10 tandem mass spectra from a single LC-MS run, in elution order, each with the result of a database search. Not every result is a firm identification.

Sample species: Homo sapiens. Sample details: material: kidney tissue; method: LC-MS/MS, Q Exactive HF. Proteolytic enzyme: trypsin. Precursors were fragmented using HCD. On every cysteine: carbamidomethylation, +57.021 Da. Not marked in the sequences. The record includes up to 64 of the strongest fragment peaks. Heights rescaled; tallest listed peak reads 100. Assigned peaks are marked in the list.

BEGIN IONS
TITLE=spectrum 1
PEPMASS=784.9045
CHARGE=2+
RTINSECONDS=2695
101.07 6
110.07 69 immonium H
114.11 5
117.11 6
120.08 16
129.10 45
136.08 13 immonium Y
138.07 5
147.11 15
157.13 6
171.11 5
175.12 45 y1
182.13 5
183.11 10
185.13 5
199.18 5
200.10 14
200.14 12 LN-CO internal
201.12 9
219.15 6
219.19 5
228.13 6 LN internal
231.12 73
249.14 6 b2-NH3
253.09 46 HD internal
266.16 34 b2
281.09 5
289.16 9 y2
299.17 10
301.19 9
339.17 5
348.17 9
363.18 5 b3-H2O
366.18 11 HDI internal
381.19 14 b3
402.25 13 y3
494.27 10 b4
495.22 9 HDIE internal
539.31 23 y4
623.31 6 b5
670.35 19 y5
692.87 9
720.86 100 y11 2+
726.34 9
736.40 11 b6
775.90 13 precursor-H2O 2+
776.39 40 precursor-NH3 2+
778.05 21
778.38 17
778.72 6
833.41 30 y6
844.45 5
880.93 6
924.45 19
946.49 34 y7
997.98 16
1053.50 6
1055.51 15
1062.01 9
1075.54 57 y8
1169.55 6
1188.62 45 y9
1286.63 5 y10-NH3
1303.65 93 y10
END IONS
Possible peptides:
  KHDIELYMHLNR | near certain
Mass error: +1.0 ppm | Matched intensity: 65% | Bond coverage: 11 of 11

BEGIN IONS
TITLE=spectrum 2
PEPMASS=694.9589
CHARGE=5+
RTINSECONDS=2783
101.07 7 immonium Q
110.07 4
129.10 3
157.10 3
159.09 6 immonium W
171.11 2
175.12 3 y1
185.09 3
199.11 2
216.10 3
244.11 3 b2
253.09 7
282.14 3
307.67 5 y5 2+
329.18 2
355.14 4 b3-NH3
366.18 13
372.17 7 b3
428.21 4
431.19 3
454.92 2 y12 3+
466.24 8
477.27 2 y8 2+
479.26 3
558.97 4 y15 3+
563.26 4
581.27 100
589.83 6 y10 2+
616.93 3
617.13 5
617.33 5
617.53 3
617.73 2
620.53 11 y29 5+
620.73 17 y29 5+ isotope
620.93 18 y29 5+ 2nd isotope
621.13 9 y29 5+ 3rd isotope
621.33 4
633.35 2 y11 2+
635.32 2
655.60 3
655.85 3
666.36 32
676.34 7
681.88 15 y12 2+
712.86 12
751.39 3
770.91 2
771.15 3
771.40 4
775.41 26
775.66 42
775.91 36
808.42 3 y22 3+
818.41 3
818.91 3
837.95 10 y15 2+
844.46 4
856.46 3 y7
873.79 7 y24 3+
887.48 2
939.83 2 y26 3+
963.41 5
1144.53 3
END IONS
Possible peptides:
  WGQPPSPTPVPRPPDADPNTPSPKPLEGRPER selected as M+1 | very likely
Matched intensity: 27% | Bond coverage: 13 of 31

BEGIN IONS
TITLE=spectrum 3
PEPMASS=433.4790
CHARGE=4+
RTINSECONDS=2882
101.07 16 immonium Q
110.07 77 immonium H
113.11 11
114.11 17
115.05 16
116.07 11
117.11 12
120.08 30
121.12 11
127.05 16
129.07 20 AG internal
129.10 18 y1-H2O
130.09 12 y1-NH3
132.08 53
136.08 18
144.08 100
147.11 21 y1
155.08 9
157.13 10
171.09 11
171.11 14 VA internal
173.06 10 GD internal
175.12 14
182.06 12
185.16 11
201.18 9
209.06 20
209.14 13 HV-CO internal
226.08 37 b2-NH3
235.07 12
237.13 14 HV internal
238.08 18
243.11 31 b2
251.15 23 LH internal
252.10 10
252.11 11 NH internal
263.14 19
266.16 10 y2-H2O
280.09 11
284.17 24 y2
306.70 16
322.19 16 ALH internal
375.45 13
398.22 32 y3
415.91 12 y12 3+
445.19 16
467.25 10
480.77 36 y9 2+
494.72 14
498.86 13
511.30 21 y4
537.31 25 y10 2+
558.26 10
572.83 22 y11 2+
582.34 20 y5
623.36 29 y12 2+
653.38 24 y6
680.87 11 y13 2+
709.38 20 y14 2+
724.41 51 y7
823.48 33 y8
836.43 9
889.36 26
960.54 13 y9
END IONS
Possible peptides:
  NQAGDTALHVAAALNHK | near certain
Mass error: +0.5 ppm | Matched intensity: 55% | Bond coverage: 15 of 16

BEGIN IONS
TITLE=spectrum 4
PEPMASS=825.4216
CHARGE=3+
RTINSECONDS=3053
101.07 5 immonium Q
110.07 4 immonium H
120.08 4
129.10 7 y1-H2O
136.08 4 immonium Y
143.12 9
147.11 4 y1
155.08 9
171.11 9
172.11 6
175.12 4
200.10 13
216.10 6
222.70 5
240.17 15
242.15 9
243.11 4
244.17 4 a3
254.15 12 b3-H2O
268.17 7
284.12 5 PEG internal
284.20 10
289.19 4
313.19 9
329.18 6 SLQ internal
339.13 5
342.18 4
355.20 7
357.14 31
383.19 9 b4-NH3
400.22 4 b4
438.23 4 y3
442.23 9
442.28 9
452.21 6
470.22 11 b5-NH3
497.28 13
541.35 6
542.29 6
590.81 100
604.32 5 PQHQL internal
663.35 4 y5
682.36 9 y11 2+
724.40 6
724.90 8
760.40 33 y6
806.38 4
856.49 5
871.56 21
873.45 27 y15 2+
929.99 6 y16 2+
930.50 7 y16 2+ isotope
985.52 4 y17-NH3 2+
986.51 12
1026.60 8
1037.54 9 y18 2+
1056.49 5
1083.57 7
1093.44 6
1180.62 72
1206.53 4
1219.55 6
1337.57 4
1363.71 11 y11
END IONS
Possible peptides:
  ASLQSQLPEGVPQHQLPPQYQK selected as M+1 | toss-up
  ASLQ(+0.98)SQLPEGVPQHQLPPQYQK | long shot

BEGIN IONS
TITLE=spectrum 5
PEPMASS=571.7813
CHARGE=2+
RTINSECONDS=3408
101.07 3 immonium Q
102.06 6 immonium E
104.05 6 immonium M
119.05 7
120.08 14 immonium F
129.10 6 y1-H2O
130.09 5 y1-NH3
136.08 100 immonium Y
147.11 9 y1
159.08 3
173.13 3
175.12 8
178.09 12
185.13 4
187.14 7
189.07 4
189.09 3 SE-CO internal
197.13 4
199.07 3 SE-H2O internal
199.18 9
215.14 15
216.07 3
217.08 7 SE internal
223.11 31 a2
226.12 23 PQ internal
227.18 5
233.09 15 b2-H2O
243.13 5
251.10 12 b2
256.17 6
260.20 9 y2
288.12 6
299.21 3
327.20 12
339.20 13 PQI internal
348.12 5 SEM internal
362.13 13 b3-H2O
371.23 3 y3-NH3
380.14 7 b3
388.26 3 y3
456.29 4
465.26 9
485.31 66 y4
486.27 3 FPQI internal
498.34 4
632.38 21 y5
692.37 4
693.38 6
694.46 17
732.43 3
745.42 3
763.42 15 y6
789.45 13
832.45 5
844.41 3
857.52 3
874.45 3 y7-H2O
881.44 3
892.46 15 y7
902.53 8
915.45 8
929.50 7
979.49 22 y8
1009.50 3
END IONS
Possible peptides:
  YSEMFPQIK | near certain
Mass error: +0.2 ppm | Matched intensity: 67% | Bond coverage: 8 of 8

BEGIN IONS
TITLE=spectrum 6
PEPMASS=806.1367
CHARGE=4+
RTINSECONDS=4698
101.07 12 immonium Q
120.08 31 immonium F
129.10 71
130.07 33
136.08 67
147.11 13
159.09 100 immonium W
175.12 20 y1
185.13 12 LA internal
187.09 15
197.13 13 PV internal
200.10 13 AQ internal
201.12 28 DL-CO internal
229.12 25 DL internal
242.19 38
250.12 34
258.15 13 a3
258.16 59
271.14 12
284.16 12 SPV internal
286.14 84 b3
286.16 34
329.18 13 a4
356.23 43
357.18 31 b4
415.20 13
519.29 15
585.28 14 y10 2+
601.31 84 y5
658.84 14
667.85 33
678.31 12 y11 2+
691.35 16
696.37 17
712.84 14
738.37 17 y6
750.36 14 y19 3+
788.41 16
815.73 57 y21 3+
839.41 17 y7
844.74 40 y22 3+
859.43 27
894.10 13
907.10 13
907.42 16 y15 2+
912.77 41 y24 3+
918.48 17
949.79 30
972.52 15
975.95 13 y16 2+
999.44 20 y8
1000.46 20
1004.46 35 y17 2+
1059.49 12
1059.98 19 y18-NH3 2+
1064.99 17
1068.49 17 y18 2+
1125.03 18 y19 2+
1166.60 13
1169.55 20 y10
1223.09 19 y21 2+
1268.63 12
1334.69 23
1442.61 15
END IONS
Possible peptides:
  GDLAQGFSPVIQGHTDELWGLCTHPSQNR selected as M+1 | very likely
Matched intensity: 53% | Bond coverage: 17 of 28

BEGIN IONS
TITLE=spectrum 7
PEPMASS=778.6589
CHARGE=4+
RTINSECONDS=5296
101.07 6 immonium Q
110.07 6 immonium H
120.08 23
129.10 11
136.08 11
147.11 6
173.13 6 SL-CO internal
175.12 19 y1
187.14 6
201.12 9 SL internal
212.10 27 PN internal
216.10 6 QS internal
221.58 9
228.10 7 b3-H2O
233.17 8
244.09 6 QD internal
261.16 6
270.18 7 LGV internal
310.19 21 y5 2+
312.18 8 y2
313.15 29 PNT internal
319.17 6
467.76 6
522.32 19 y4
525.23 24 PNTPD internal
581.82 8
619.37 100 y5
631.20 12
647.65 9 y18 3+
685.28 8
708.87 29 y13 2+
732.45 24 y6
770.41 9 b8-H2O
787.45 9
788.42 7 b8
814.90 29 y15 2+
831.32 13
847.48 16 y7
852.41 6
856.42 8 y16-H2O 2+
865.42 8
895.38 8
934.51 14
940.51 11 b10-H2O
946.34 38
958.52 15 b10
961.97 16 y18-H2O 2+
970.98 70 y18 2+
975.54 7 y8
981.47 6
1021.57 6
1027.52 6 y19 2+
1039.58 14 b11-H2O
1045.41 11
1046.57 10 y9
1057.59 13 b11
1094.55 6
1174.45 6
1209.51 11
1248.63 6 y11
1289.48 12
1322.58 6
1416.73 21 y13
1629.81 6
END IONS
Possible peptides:
  GTSLQSTILGVIPNTPDPASDAQDLPPLHR selected as M+1 | very likely
Matched intensity: 68% | Bond coverage: 15 of 29

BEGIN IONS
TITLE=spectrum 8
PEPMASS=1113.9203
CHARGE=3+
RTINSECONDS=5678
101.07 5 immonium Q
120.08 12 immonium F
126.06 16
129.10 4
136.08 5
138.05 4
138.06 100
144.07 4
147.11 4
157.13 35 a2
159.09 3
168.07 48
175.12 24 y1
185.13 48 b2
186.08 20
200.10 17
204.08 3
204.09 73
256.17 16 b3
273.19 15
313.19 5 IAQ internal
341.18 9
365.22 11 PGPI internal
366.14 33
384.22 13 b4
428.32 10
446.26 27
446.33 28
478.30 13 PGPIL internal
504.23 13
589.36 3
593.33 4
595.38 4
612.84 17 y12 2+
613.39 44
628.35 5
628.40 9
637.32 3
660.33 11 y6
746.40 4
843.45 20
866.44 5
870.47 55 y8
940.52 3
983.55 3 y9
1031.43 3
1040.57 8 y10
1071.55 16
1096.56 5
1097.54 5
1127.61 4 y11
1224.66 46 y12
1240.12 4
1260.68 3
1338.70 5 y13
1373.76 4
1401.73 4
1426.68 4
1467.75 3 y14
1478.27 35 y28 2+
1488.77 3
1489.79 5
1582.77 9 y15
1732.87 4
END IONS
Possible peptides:
  AIAQPGPILPSHLNSFIDENPSGLPIGEALDR selected as M+1 | very likely
Matched intensity: 39% | Bond coverage: 13 of 31

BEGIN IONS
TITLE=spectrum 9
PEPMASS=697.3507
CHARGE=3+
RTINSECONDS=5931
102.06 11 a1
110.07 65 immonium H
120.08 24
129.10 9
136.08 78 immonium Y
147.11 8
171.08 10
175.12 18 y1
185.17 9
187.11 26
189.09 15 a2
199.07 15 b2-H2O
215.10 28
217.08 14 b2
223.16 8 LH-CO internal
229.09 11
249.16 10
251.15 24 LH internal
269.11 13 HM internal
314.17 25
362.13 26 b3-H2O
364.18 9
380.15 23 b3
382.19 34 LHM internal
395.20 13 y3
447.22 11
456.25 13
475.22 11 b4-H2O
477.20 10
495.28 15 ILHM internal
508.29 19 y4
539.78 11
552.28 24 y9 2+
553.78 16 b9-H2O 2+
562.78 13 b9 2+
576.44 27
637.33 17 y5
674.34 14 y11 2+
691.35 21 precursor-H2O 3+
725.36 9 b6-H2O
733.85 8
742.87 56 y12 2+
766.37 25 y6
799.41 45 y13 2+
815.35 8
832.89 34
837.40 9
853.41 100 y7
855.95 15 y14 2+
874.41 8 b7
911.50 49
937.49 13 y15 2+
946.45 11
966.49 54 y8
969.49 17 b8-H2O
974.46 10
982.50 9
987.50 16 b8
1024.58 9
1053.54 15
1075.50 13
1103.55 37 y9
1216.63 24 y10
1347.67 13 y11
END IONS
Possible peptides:
  ESYILHMIHLSEELGYR | near certain
Mass error: +0.0 ppm | Matched intensity: 69% | Bond coverage: 14 of 16

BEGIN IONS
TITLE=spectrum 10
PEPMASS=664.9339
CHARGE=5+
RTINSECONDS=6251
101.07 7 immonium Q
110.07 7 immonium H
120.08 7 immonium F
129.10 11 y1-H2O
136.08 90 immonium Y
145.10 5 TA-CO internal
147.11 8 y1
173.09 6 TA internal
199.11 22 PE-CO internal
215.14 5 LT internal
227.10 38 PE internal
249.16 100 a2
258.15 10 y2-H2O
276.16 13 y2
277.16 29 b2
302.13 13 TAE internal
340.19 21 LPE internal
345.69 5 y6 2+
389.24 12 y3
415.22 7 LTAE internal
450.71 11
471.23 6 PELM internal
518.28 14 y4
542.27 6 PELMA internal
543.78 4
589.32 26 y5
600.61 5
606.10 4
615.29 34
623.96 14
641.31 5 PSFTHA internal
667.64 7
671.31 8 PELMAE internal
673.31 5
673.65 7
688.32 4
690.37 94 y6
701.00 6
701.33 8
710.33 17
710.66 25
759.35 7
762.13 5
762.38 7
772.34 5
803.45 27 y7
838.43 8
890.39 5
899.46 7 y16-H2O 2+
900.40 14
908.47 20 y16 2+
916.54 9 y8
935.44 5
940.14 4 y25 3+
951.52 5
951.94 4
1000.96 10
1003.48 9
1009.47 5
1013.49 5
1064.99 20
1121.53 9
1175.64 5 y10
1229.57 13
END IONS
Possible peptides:
  YLPELMAEKDSLDPSFTHAMQLLTAEIEK | very likely
Mass error: -0.8 ppm | Matched intensity: 69% | Bond coverage: 12 of 28